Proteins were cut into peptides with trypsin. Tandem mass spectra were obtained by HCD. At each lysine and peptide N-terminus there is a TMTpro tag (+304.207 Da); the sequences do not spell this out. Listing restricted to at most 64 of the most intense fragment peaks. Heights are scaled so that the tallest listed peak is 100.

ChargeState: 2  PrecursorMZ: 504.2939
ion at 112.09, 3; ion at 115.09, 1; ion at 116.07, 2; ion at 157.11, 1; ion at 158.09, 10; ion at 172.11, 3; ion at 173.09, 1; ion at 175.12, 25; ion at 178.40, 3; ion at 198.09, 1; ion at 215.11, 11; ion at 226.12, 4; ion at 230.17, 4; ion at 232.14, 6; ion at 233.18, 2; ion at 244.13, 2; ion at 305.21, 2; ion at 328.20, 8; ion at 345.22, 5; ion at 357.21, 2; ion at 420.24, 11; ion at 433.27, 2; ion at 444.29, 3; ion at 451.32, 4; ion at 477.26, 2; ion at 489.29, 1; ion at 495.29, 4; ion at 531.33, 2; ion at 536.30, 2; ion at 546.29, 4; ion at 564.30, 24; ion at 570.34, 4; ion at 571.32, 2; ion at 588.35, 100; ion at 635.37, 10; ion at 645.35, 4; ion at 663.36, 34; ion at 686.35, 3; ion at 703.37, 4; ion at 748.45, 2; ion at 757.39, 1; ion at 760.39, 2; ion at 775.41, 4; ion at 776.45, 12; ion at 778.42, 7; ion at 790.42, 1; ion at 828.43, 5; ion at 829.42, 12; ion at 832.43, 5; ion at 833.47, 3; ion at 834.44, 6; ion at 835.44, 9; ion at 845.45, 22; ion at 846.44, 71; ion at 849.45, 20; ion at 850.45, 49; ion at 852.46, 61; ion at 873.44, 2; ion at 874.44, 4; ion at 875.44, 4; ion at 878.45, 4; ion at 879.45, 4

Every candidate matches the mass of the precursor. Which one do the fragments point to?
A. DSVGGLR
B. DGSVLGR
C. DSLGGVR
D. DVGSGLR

B: DGSVLGR. b and y ions matched in the spectrum: 6 for A, 12 for B, 4 for C and 6 for D.

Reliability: 99%
Peak annotations: R-NH3 immonium = 112.09; y1-H2O+ = 157.11; y1-NH3+ = 158.09; y1+ = 175.12; y2-NH3+ = 215.11; int GSV-H2O = 226.12; y2+ = 232.14; int GSV = 244.13; intact tag = 305.21; y3-NH3+ = 328.20; y3+ = 345.22; int GSVL = 357.21; b1+ = 420.24; y4+ = 444.29; b2+ = 477.26; prec-H2O++ = 495.29; y5+ = 531.33; a3+ = 536.30; b3-H2O+ = 546.29; b3+ = 564.30; y6-H2O+ = 570.34; y6-NH3+ = 571.32; y6+ = 588.35; a4+ = 635.37; b4-H2O+ = 645.35; b4+ = 663.36; a5+ = 748.45; b5+ = 776.45; b6+ = 833.47